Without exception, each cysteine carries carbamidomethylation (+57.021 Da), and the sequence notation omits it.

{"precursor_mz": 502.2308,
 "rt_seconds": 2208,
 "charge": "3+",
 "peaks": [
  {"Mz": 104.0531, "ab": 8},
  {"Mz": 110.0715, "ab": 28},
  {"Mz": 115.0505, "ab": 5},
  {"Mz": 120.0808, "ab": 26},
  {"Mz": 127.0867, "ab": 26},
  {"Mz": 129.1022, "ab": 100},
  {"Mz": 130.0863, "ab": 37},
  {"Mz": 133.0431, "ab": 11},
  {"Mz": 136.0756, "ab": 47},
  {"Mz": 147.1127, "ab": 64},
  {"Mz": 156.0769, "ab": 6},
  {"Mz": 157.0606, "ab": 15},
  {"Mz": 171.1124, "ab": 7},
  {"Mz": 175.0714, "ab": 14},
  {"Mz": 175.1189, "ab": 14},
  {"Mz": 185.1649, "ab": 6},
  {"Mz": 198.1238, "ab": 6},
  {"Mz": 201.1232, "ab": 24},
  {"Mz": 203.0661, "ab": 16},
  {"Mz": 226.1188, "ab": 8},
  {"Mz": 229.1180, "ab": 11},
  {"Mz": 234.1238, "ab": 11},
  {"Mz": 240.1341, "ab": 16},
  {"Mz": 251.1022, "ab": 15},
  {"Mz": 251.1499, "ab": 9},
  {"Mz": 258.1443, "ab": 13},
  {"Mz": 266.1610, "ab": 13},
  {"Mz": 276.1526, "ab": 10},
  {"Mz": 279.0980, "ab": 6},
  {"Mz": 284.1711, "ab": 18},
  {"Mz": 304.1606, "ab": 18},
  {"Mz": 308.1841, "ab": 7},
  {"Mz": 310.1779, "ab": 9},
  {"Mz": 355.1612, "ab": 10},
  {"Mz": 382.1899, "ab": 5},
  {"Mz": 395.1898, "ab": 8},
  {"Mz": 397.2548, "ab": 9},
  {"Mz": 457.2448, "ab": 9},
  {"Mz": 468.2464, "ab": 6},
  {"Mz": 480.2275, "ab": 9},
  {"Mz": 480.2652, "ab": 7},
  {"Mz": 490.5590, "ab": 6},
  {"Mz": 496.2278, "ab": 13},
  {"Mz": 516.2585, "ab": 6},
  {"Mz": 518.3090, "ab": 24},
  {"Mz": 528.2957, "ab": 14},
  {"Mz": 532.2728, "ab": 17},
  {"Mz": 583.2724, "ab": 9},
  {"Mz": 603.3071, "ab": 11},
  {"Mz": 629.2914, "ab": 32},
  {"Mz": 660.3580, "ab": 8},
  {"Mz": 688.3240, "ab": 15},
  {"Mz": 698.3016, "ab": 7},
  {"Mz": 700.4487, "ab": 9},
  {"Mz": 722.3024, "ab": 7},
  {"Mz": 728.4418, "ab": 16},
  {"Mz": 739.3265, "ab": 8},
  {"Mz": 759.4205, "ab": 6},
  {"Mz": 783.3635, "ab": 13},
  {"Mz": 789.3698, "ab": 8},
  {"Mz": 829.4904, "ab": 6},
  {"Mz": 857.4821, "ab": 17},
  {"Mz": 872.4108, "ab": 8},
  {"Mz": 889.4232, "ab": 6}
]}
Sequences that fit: {"EKDLDDTCMLHK": "99%"}
Modified residues: only the fixed ones | Molecular formula: C61H101N17O23S2 | Mass error: +0.5 ppm | Share of listed intensity explained: 43% | Bonds covered: 7 of 11 | Protein: Histone-lysine N-methyltransferase SETD2 (SETD2, Q9BYW2)
Peak labels:
| m/z | ion |
|---|---|
| 104.0531 | imm M |
| 110.0715 | imm H |
| 129.1022 | y1-H2O |
| 130.0863 | y1-NH3 |
| 133.0431 | imm C(cam) |
| 147.1127 | y1 |
| 240.1341 | b2-H2O |
| 258.1443 | b2 |
| 266.1610 | y2-H2O |
| 284.1711 | y2 |
| 355.1612 | b3-H2O |
| 382.1899 | MLH internal |
| 395.1898 | y6^2 |
| 397.2548 | y3 |
| 468.2464 | b4-H2O |
| 496.2278 | p-H2O^3 |
| 528.2957 | y4 |
| 583.2724 | b5-H2O |
| 688.3240 | y5 |
| 698.3016 | b6-H2O |
| 789.3698 | y6 |

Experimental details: The sample material stems from Homo sapiens. Conditions of this sample: strain: LoVo. The proteins underwent trypsin digestion. Fragmentation | HCD.